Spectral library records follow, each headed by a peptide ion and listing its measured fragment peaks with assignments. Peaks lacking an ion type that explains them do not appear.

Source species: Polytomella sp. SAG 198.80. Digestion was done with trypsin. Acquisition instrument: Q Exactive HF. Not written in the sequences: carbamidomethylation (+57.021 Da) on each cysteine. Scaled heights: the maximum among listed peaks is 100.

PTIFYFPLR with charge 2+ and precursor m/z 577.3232
120.081, 4% imm. F
171.113, 6% a2
175.119, 3% y1
181.097, 5% b2-H2O
187.144, 2% int(TI-CO)
199.108, 4% b2
215.139, 2% int(TI)
261.157, 3% int(IF)
294.181, 3% b3-H2O
312.192, 2% b3
368.228, 9% y3-NH3
385.257, 3% y3
515.301, 3% y4-NH3
532.327, 9% y4
695.388, 39% y5
842.457, 100% y6
955.545, 71% y7
1056.588, 49% y8
Match confidence: 99%

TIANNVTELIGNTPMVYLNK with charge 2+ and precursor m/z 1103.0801
261.155, 5% y2
328.167, 5% int(PMV)
491.232, 5% int(PMVY)
496.244, 7% b5-H2O
514.259, 8% b5
537.304, 27% y4
595.314, 8% b6-H2O
604.311, 5% int(PMVYL)
613.330, 5% b6
636.377, 5% y5
825.396, 12% b8-H2O
864.463, 60% y7
939.488, 6% b9-NH3
965.516, 18% y8
1119.543, 9% y10-NH3
1136.570, 100% y10
1249.650, 53% y11
1362.735, 33% y12
1420.742, 14% b14-H2O
1592.821, 54% y14
Match confidence: 99%